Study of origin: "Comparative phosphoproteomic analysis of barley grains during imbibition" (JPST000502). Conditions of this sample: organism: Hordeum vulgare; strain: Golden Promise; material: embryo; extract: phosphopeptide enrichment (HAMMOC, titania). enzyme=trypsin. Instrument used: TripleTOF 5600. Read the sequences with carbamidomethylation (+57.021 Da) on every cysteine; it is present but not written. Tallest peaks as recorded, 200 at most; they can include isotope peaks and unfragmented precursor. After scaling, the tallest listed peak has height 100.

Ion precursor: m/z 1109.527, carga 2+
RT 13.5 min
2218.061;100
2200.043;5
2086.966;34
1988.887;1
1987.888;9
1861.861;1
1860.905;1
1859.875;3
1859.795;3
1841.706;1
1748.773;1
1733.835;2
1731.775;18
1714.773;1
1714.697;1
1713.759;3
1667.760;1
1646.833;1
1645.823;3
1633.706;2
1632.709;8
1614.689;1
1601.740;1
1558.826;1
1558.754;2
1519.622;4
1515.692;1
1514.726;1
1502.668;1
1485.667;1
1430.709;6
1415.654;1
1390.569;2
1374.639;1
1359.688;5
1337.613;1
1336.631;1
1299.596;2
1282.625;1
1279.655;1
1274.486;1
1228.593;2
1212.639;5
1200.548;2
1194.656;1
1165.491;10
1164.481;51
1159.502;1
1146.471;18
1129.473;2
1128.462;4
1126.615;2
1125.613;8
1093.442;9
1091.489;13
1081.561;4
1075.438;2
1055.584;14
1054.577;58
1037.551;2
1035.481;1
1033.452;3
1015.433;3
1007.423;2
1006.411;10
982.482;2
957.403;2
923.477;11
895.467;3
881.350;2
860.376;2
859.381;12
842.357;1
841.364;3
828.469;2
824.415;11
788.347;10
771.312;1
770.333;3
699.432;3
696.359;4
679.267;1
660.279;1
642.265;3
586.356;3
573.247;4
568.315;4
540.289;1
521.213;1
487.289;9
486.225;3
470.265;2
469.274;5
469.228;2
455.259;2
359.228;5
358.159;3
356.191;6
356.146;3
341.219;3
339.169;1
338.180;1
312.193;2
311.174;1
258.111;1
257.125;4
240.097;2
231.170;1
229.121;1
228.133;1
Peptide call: DLEQSSQAM[+15.9949]SAPEELVQQVL
Confidence in the match: very high
Mods: oxidation on M9 | Neutral mass: 2217.039 Da
Identified fragments: 231.170 y2, 359.228 y3, 487.289 y4, 586.356 y5, 699.432 y6, 828.469 y7, 1054.577 y9, 1125.613 y10, 1212.639 y11, 1359.688 y12, 1430.709 y13, 1558.754 y14, 1645.823 y15, 1860.905 y17, 229.121 b2, 358.159 b3, 486.225 b4, 573.247 b5, 660.279 b6, 788.347 b7, 859.381 b8, 1006.411 b9, 1093.442 b10, 1164.481 b11, 1390.569 b13, 1519.622 b14, 1632.709 b15, 1731.775 b16, 1859.795 b17, 1987.888 b18, 2086.966 b19, 341.219 y3-H2O, 469.274 y4-H2O, 470.265 y4-NH3, 1037.551 y9-NH3, 1194.656 y11-H2O, 642.265 b6-H2O, 770.333 b7-H2O, 771.312 b7-NH3, 841.364 b8-H2O, 842.357 b8-NH3, 1075.438 b10-H2O, 1146.471 b11-H2O, 1614.689 b15-H2O, 1713.759 b16-H2O, 2218.061 prec, 228.133 int VQ, 257.125 int QQ, 356.146 int PEE, 356.191 int VQQ, 455.259 int VQQV, 469.228 int PEEL, 696.359 int PEELVQ, 1007.423 b9 isotope, 1055.584 y9 isotope, 1126.615 y10 isotope, 1165.491 b11 isotope, 1633.706 b15 isotope, 1646.833 y15 isotope, 1714.773 b16-H2O isotope, 1988.887 b18 isotope